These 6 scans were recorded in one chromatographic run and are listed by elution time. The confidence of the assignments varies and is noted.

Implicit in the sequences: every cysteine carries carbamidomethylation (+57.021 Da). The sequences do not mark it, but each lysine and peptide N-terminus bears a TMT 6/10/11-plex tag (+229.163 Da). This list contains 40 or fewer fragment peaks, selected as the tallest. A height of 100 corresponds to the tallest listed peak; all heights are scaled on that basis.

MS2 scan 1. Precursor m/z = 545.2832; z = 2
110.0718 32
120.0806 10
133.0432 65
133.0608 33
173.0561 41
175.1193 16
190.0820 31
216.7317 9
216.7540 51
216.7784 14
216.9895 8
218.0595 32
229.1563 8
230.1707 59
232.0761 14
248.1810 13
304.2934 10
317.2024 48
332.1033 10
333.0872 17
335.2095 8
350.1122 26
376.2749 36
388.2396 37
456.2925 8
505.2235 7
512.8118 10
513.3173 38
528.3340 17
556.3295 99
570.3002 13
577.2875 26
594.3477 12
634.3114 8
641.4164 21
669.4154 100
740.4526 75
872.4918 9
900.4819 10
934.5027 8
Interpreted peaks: none
Interpretation: not identified

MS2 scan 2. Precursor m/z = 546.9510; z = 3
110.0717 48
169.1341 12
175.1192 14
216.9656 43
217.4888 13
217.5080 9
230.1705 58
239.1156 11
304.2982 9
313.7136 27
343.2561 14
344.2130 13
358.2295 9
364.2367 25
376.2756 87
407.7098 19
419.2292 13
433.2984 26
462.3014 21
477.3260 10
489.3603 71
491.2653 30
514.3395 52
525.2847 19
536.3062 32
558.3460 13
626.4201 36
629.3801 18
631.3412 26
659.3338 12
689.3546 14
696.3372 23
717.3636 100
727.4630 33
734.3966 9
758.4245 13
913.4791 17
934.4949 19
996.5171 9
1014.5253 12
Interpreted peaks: 376.2756 y1, 230.1705 cleaved tag, 536.3062 y2, 696.3372 y3, 629.3801 b4, 343.2561 b1, 758.4245 b5, 558.3460 b3
Interpretation: LTNAENACCK
Confidence: confident, 99%
Likely interfering peptide: SSSPEPVTHLK, 3+, precursor 547.32. Ions: 489.3603 y2, 491.2653 b3, 626.4201 y3, 717.3636 b5, 727.4630 y4, 913.4791 b7, 1014.5253 b8

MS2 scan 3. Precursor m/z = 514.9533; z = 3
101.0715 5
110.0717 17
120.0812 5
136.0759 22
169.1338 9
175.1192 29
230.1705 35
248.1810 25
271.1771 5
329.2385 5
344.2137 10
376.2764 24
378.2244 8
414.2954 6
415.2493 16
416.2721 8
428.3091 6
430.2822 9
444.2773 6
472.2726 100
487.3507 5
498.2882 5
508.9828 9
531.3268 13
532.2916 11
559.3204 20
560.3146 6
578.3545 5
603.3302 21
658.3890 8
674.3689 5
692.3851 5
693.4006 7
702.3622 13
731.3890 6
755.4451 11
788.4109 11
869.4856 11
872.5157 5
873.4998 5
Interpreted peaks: none
Interpretation: no reliable match

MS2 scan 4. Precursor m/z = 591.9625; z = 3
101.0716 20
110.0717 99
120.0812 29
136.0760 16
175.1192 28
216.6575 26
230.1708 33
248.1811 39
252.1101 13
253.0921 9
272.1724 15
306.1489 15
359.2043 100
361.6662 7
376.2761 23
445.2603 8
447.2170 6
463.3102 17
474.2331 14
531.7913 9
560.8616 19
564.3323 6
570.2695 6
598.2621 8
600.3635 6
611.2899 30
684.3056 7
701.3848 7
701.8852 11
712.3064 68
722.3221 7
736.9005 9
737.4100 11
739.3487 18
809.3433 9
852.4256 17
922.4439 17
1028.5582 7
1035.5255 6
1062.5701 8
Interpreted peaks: none
Interpretation: no reliable match

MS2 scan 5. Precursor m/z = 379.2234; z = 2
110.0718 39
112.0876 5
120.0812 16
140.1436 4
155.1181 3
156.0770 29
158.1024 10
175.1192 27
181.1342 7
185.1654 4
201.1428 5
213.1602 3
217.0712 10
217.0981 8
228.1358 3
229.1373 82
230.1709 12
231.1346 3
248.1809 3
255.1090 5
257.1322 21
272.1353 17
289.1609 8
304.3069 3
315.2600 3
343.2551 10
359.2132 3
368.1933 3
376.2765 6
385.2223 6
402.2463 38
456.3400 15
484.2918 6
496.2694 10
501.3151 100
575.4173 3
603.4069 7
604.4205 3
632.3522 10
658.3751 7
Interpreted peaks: none
Interpretation: unknown

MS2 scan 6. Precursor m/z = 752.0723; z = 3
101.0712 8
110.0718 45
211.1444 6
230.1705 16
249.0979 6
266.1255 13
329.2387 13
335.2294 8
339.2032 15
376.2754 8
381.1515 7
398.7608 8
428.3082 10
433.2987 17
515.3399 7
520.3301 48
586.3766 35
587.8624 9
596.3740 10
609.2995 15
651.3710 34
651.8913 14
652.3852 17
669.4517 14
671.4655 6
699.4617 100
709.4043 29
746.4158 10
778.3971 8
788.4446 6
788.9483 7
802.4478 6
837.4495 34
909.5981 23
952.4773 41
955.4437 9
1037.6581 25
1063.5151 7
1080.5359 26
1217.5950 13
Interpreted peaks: 230.1705 cleaved tag, 669.4517 y4, 955.4437 b6, 376.2754 y1, 335.2294 y4(2+)
Interpretation: ESNYTMPGYALEPPVK
Confidence: possible, 60%
Could also be: anything else (possible, 40%)

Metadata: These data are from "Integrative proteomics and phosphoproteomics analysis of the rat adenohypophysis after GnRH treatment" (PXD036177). organism=Rattus norvegicus. The sample: material: adenohypophysis; multiplexed conditions: negative control and GnRH (gonadorelin) treated. The digest was prepared with trypsin. Spectra were recorded on Q Exactive HF using HCD fragmentation.